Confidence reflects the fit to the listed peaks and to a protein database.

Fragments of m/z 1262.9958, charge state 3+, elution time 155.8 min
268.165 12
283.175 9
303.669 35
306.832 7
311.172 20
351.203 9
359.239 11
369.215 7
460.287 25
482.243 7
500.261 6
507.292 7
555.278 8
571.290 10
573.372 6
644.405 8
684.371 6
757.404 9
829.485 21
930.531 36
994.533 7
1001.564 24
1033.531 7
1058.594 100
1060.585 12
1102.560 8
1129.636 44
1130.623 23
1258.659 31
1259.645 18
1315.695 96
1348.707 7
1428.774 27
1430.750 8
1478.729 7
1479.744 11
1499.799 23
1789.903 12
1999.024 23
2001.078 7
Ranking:
* ALSGLDSLYSIVQMPGGVPVATMAIGEAGATNAALTALR, probability 90%
Mods: none | Molecular formula: C165H276N44O53S2 | Calculated monoisotopic mass: 3785.9696 Da | Backbone bonds with an ion: 16 of 38 | Organism: Streptococcus mutans | Neutral mass: 3785.966 Da | Residues the ladder does not order: A1-L8, Y9-M14, P15-V18, P19-M23, N32-A33, A37-R39
Marked peaks:
| m/z | ion |
|---|---|
| 359.239 | y3 |
| 460.287 | y4 |
| 573.372 | y5 |
| 644.405 | y6 |
| 829.485 | y8 |
| 930.531 | y9 |
| 1001.564 | y10 |
| 1058.594 | y11 |
| 1129.636 | y12 |
| 1258.659 | y13 |
| 1315.695 | y14 |
| 1428.774 | y15 |
| 1499.799 | y16 |
| 1999.024 | y21 |
| 757.404 | b8 |
| 1478.729 | b14 |
| 311.172 | b4-18 |
| 1102.560 | b11-18 |
| 268.165 | internal PVA |
| 507.292 | internal PGGVPV |
| 571.290 | internal PVATMA |
| 1479.744 | b14+i |

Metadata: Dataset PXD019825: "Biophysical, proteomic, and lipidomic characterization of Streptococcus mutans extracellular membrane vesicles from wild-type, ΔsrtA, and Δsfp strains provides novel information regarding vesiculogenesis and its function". Sampled organism(s): Streptococcus mutans serotype C. Digestion: trypsin. Spectrometer: Q Exactive HF.